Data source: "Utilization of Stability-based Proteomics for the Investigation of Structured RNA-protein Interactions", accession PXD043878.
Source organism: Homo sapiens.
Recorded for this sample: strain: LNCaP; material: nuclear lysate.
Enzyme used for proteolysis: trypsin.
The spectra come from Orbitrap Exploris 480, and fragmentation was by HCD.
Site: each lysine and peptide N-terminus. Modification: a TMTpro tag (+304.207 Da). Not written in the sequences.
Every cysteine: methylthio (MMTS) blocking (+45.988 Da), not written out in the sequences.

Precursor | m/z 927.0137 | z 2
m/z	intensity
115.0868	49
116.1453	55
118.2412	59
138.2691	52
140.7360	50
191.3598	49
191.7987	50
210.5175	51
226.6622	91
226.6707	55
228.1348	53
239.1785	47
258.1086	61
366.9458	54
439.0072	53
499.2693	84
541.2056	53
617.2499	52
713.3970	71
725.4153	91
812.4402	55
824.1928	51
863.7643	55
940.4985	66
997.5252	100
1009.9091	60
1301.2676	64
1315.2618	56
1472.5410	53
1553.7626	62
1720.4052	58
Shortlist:
1. VFSSSQGVEQVVLGL 55%
Observed mass: 1852.013 Da
Fragment annotation: 725.4153 -> b4; 812.4402 -> b5; 940.4985 -> b6; 997.5252 -> b7